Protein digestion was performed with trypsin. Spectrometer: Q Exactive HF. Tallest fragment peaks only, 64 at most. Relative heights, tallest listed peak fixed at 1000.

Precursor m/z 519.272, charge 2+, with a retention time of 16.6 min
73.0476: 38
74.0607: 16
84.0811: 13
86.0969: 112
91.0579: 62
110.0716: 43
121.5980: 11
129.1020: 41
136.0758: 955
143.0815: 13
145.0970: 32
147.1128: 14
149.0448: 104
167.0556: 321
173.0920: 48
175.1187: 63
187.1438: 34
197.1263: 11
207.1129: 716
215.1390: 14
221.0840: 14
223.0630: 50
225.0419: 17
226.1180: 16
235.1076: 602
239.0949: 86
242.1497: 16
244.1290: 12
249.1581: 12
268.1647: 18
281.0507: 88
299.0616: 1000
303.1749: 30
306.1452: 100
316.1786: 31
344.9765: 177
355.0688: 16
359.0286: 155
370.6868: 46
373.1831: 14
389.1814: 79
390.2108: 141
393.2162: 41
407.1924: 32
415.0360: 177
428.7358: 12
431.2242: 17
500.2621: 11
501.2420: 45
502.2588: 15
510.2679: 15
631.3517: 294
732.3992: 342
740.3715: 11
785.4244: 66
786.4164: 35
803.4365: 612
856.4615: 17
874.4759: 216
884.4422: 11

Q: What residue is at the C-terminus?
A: The residue is arginine (R).

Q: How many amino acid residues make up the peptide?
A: The peptide has 9 residues.

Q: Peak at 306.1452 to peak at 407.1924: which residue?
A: Gap 101.0472: threonine (T), residue mass 101.0477.

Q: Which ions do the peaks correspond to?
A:
74.0607: immonium T
86.0969: immonium L/I
136.0758: immonium Y
143.0815: int(AA)
145.0970: int(AT-CO)
173.0920: int(AT)
175.1187: y1+
187.1438: int(TI-CO)
197.1263: int(TI-H2O)
207.1129: a2+
215.1390: int(TI)
226.1180: int(AAT-H2O)
235.1076: b2+
242.1497: int(IQ)
244.1290: int(AAT)
303.1749: y2+
306.1452: b3+
316.1786: y5++
373.1831: y3-NH3+
389.1814: b4-H2O+
390.2108: y3+
393.2162: y7-H2O++
407.1924: b4+
428.7358: y8-H2O++
500.2621: y4-H2O+
501.2420: y4-NH3+
510.2679: precursor-H2O++
631.3517: y5+
732.3992: y6+
785.4244: y7-H2O+
786.4164: y7-NH3+
803.4365: y7+
856.4615: y8-H2O+
874.4759: y8+

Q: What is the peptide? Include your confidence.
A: YAATIQSQR, probability 99%

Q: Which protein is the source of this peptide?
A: Transcriptional regulator (DNA-binding protein) (FRAAL5240, Q0RF75), residues 109 to 117.

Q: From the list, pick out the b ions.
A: b2, b3 and b4.

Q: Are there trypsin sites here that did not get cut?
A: No site was missed.